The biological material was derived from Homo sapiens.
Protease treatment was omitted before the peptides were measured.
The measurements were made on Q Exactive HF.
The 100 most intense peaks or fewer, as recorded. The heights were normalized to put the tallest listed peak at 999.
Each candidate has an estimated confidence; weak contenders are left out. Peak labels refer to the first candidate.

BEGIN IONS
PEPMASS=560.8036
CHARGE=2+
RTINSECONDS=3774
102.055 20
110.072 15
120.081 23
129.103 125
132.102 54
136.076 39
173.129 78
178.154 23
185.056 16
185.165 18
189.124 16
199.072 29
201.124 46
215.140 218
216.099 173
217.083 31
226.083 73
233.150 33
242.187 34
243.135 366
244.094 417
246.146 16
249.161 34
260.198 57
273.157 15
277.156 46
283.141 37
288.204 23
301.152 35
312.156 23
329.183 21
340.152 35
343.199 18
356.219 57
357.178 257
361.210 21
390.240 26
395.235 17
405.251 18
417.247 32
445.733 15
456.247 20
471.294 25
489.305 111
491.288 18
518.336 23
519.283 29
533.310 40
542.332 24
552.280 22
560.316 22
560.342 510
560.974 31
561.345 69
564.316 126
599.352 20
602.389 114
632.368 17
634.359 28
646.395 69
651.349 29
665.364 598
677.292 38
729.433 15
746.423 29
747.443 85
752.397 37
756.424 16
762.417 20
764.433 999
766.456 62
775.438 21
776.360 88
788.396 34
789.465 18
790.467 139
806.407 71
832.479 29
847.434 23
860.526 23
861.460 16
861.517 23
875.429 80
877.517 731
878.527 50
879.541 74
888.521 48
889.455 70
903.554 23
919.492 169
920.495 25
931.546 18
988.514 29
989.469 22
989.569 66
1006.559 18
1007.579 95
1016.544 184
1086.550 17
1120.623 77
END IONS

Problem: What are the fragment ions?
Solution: 132.102 y1; 288.204 y2; 417.247 y3; 564.316 y4; 665.364 y5; 764.433 y6; 877.517 y7; 1006.559 y8; 244.094 b2; 357.178 b3; 456.247 b4; 746.423 y6-H2O; 226.083 b2-H2O; 340.152 b3-NH3; 216.099 a2; 329.183 a3; 173.129 VT-CO internal; 201.124 VT internal; 215.140 EI-CO internal; 243.135 EI internal; 102.055 imm(E); 120.081 imm(F); 878.527 y7 13C

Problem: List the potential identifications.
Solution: NEIVTFERL
Confidence: secure, 99%

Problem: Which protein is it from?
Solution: RNA-binding protein FXR1 (FXR1, P51114), residues 104 to 112.

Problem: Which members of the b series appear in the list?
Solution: b2, b3 and b4.